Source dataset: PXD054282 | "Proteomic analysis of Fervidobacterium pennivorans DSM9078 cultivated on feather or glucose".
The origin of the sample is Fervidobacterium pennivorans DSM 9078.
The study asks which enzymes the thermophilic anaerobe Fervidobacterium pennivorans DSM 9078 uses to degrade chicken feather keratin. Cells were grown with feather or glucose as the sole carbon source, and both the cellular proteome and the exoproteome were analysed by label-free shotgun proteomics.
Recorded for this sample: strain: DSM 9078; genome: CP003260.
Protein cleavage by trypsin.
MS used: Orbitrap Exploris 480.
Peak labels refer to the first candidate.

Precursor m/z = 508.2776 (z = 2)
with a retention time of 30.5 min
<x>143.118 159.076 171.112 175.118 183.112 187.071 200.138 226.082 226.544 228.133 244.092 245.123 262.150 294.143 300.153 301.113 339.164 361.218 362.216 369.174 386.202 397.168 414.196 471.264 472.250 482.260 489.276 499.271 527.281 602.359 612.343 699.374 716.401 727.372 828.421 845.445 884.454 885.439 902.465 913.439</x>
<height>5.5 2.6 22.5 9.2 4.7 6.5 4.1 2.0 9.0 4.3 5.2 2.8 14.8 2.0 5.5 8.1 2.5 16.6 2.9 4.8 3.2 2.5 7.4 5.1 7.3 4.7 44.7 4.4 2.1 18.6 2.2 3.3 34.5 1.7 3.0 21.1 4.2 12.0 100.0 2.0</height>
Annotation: 175.118 is y1 +R, 262.150 is y2 +S, 361.218 is y3 +V, 489.276 is y4 +Q, 602.359 is y5 +I, 716.401 is y6 +N, 845.445 is y7 +E, 902.465 is y8 +G, 171.112 is b2 +IG, 300.153 is b3 +E, 414.196 is b4 +N, 527.281 is b5 +I, 245.123 is y2-NH3, 471.264 is y4-H2O, 472.250 is y4-NH3, 699.374 is y6-NH3, 828.421 is y7-NH3, 884.454 is y8-H2O, 885.439 is y8-NH3, 397.168 is b4-NH3, 143.118 is a2, 386.202 is a4, 499.271 is precursor-H2O^2+, 159.076 is GE-CO internal, 187.071 is GE internal, 200.138 is NI-CO internal, 226.082 is EN-H2O internal, 228.133 is NI internal, 244.092 is EN internal, 301.113 is GEN internal
Matches:
- IGENIQVSR 0.99
Modified residues: none
Molecular formula: C42H74N14O15
Calculated monoisotopic mass: 1014.5458 Da
Precursor error: -5.1 ppm
Matched intensity: 91%
Bonds covered: 8 of 8
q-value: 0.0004
From protein: Elongation factor Ts (tsf, H9UB54)
Protein's organism: Fervidobacterium pennivorans
Neutral mass: 1014.541 Da
Stretches of unproven order: none